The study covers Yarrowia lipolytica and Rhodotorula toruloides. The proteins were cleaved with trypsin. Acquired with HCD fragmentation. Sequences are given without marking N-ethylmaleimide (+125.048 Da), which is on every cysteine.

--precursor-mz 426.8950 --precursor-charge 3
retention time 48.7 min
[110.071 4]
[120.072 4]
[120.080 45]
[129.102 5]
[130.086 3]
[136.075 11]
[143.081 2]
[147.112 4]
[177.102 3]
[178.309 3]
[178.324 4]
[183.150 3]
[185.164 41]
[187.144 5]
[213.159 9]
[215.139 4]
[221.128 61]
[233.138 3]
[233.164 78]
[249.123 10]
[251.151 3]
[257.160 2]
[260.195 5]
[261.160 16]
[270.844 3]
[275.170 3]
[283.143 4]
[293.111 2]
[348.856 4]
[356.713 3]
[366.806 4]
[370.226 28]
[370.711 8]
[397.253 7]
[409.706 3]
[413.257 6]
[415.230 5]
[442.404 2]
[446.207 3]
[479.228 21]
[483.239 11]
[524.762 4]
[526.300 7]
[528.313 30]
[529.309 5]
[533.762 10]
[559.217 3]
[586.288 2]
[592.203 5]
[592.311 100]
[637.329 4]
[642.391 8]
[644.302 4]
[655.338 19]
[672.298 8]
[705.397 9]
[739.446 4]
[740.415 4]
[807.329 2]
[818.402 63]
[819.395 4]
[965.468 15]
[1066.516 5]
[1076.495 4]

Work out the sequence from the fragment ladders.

The neutral mass of the precursor (m/z 426.8950, 3+) is 1277.663 Da.

y ladder, starting at 19.018 for water plus a proton, read from the C-terminus:
y1 147.112: +128.094 = K
y2 260.195: +113.083 = L/I
y3 397.253: +137.058 = H
y4 526.300: +129.047 = E
y5 655.338: +129.038 = E
y6 818.402: +163.064 = Y
y7 965.468: +147.066 = F
y8 1066.516: +101.048 = T
MH+ - last y ion: 212.15 = tentatively L/I + V, order unknown

Reading, N- to C-terminus: {212.15}TFYEEHLK (unresolved stretches are given as masses). Leu and Ile weigh the same, so both are written L.

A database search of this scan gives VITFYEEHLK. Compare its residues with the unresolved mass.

VI weighs 212.152, for the gap of 212.15.
Calculated mass 1277.666 Da; observed 1277.663 Da.

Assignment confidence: 99%
Ions assigned: y6 = 818.402, immonium F = 120.080, a2 = 185.164, y5 = 655.338, y7 = 965.468, y7(2+) = 483.239, immonium Y = 136.075, y8(2+) = 533.762, b2 = 213.159, y3 = 397.253, y4 = 526.300, y8 = 1066.516, y1-H2O = 129.102, y2 = 260.195, immonium H = 110.071, y1 = 147.112, y5-H2O = 637.329, y8-H2O(2+) = 524.762, y6(2+) = 409.706, y1-NH3 = 130.086